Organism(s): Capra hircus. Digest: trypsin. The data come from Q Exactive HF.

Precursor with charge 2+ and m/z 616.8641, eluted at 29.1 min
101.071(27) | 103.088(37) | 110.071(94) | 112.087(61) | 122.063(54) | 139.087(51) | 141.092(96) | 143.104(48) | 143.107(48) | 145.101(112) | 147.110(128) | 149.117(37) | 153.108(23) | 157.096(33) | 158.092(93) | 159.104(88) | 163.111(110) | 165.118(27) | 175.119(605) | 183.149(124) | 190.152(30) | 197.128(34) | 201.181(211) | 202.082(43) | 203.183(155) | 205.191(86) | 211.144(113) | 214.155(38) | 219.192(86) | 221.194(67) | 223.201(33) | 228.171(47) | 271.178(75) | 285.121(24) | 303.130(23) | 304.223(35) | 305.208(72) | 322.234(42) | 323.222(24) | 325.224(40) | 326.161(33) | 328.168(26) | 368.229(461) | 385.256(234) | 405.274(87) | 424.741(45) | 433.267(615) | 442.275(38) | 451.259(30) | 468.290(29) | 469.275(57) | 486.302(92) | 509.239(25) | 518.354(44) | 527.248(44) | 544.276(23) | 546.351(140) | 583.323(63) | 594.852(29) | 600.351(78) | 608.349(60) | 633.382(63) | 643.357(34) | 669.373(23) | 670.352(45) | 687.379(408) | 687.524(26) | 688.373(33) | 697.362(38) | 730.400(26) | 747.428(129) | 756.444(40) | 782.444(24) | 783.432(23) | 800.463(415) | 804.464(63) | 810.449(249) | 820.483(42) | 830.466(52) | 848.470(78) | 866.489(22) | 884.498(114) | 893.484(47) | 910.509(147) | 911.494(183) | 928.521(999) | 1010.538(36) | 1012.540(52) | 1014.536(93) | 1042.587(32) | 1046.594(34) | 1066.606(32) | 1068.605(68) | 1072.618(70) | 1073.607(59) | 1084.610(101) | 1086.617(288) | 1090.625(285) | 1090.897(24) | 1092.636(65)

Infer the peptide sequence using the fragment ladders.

The precursor at m/z 616.8641 with charge 2+ has a neutral mass of 1231.714 Da.

y series, read from the C-terminus, starting from water plus a proton (19.018):
y1 175.119: +156.101 = R
y3 385.256: +210.137 = possibly L/I + P
y4 486.302: +101.046 = T
y5 600.351: +114.049 = N
y6 687.379: +87.028 = S
y7 800.463: +113.084 = L/I
Between the last y ion and the whole peptide (MH+): 432.26 = Q with the terminal +304.21

b ladder, starting at 1.007 for a proton, read from the N-terminus:
b1 433.267: +432.260 = Q with the terminal +304.21
b2 546.351: +113.084 = L/I
b3 633.382: +87.031 = S
b4 747.428: +114.046 = N
b5 848.470: +101.042 = T
The whole peptide (MH+ - H2O) lies 366.24 above the last b ion, matching a gap (residues unknown)

So far the sequence reads (itraq8)-QLSNT[210.137]R, with masses in place of the unread parts. Mass does not tell L from I, so L stands for either.

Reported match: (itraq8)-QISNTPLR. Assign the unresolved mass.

Gap 210.137 -> PL (210.137)
Calculated mass 1231.719 Da; observed 1231.714 Da.

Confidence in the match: 99%
Fragment ions: 101.071 is Q immonium | 112.087 is R-17 immonium | 158.092 is y1-17 | 175.119 is y1 | 183.149 is PL-28 internal | 202.082 is SN internal | 211.144 is PL internal | 271.178 is y2-17 | 285.121 is SNT-18 internal | 303.130 is SNT internal | 368.229 is y3-17 | 385.256 is y3 | 405.274 is a1 | 433.267 is b1 | 468.290 is y4-18 | 469.275 is y4-17 | 486.302 is y4 | 518.354 is a2 | 546.351 is b2 | 583.323 is y5-17 | 600.351 is y5 | 608.349 is precursor-17(2+) | 633.382 is b3 | 669.373 is y6-18 | 670.352 is y6-17 | 687.379 is y6 | 730.400 is b4-17 | 747.428 is b4 | 782.444 is y7-18 | 783.432 is y7-17 | 800.463 is y7 | 820.483 is a5 | 830.466 is b5-18 | 848.470 is b5 | 928.521 is b6-17